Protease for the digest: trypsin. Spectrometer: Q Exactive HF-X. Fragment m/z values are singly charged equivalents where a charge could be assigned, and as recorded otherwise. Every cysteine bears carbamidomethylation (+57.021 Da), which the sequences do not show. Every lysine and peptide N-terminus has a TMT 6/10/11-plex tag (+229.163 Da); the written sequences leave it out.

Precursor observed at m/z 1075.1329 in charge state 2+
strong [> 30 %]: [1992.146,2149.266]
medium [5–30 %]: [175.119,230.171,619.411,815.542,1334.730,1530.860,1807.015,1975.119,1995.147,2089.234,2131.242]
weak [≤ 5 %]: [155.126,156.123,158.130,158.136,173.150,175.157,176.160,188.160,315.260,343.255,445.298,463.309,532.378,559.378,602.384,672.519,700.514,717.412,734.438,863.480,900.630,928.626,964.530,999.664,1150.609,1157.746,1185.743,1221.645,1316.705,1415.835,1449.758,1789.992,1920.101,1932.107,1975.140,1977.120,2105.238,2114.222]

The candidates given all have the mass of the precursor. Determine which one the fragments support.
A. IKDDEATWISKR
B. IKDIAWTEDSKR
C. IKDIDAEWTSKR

B
A count of matched b and y ions gives 11 for A, 20 for B and 13 for C.

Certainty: 99%
Peak assignments: y1 = 175.119, y2 = 532.378, y3 = 619.411, y4 = 734.438, y5 = 863.480, y6 = 964.530, y7 = 1150.609, y8 = 1221.645, y9 = 1334.730, y10 = 1449.758, y11 = 1807.015, b1 = 343.255, b2 = 700.514, b3 = 815.542, b4 = 928.626, b5 = 999.664, b6 = 1185.743, b8 = 1415.835, b9 = 1530.860, b11 = 1975.140, y3-NH3 = 602.384, y4-NH3 = 717.412, y11-NH3 = 1789.992, a1 = 315.260, a2 = 672.519, a4 = 900.630, a6 = 1157.746, prec = 2149.266, whole tag = 230.171